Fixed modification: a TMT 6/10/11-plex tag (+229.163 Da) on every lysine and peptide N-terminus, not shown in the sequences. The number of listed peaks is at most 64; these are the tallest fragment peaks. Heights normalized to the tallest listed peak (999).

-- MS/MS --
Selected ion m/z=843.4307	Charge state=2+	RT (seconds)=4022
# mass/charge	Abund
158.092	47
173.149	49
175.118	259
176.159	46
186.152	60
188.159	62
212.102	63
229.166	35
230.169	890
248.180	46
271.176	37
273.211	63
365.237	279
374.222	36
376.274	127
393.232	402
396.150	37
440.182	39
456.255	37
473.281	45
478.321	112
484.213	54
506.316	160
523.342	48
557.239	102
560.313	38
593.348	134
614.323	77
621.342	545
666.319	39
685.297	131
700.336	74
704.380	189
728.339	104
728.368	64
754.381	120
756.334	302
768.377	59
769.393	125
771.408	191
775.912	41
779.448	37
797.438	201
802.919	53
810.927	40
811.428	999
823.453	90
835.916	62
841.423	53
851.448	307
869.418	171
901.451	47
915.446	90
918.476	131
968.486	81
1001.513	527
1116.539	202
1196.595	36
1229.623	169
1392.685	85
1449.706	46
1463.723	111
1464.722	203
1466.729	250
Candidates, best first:
  YIDM(+15.99)FPNSNALR | 0.99
Modified residues: oxidation on M4 | Calculated mass: 1684.8446 Da | Precursor error: +1.3 ppm | Intensity explained: 65% | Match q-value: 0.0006 | Measured neutral mass: 1684.847 Da | Order not fixed by the main ion series: P6-N7, N9-L11
Labelled peaks:
y1-17 158.092
y1 175.118
intact tag 230.169
y2-17 271.176
a1 365.237
b1 393.232
y4-17 456.255
y4 473.281
a2 478.321
internal PNSNA 484.213
b2 506.316
y5 560.313
a3 593.348
b3 621.342
b4-64 704.380
y7-17 754.381
b4 768.377
y7 771.408
precursor-64^2 811.428
b5-64 851.448
y8-17 901.451
b5 915.446
y8 918.476
y9-64 1001.513
y10-64 1116.539
y11-64 1229.623

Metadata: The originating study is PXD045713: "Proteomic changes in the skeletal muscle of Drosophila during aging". The sample analysed here came from Drosophila melanogaster. Protease for the digest: trypsin. Instrument used: Orbitrap Fusion. Fragmentation used: HCD.